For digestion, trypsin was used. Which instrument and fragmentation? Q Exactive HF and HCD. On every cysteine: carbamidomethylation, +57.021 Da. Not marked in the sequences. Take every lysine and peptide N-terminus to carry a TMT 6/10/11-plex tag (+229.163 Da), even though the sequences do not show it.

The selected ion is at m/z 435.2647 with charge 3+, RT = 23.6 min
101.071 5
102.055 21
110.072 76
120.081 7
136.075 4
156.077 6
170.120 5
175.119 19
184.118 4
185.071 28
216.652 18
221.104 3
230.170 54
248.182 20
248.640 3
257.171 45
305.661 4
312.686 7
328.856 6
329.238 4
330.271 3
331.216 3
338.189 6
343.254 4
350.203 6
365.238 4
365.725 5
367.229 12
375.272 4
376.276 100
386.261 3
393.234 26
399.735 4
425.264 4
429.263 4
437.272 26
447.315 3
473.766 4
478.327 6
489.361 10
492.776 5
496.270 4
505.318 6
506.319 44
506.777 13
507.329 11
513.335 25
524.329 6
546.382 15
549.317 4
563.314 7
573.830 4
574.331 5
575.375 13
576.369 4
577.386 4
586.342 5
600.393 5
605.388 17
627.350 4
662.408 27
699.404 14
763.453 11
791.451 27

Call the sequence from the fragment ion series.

The precursor appears at m/z 435.2647 with charge 3+; its neutral mass is 1302.772 Da.

y-ion ladder, read starting at the C-terminus, from H2O plus a proton (19.018):
y1 376.276: +357.258 = K(+229.16)
y2 513.335: +137.059 = H
y ion 699.404: +186.069 = a gap that may be W, or A + D, or E + G (this step gives no order)
MH+ exceeds the last y ion by 604.38, corresponding to a gap that this step does not resolve

From a start of one proton (1.007), the b ions read from the N-terminal end:
b1 393.234: +392.227 = Y with the terminal +229.16
b2 506.319: +113.085 = L/I
b3 605.388: +99.069 = V
b4 662.408: +57.020 = G
b5 791.451: +129.043 = E
Step from the final b ion to the whole peptide (MH+ - H2O): 494.32 = a gap that may be H + K(+229.16) (this step gives no order)

The matched peptide reads YLVGEHK and has a calculated mass of 1302.770 Da. These steps cannot tell L from I.

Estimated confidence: confident
Annotation:
102.055,imm E
110.072,imm H
136.075,imm Y
230.170,whole tag
257.171,y2 2+
312.686,y3-H2O 2+
350.203,y4 2+
365.238,a1
376.276,y1
393.234,b1
399.735,y5 2+
429.263,prec-H2O 3+
478.327,a2
506.319,b2
513.335,y2
577.386,a3
605.388,b3
662.408,b4
699.404,y4
763.453,a5
791.451,b5